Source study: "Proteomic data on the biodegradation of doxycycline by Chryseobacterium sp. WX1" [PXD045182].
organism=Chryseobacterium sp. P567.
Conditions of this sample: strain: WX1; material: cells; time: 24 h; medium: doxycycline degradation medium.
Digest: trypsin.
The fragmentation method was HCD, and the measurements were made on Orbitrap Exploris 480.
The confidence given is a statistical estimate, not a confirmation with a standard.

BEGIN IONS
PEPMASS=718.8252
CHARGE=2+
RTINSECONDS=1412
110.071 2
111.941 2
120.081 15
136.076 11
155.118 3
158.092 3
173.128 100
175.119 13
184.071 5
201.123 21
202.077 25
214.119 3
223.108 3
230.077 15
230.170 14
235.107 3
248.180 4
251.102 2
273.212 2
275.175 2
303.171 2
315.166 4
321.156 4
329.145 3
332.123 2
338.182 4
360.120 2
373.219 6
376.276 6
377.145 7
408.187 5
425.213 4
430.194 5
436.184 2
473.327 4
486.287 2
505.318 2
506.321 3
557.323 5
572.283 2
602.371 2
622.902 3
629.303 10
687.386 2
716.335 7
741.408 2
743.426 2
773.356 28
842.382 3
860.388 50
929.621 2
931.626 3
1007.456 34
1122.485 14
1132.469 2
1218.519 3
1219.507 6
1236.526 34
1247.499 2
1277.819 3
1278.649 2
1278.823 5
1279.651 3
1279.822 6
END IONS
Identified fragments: y1 = 175.12; y2 = 338.18; y3 = 425.21; y4 = 572.28; y5 = 629.30; y6 = 716.34; y7 = 773.36; y8 = 860.39; y9 = 1007.46; y10 = 1122.49; y11 = 1236.53; b2 = 201.12; b3 = 315.17; b4 = 430.19; y1-NH3 = 158.09; y2-NH3 = 321.16; y3-NH3 = 408.19; y8-H2O = 842.38; y11-H2O = 1218.52; y11-NH3 = 1219.51; a2 = 173.13; int. VN = 214.12; int. SY-CO = 223.11; int. ND = 230.08; int. FS = 235.11; int. SY = 251.10; int. VND = 329.15; int. NDF = 377.15; F immonium = 120.08; Y immonium = 136.08
Peptide matches:
1) TVNDFSGSGFSYR - high
PTMs: none
Chemical formula: C63H89N17O22
Theoretical neutral mass: 1435.6368 Da
Precursor mass error: -0.7 ppm
Share of listed intensity explained: 76%
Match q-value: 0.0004
Neutral mass: 1435.636 Da
Residues whose order the peaks leave open: T1-V2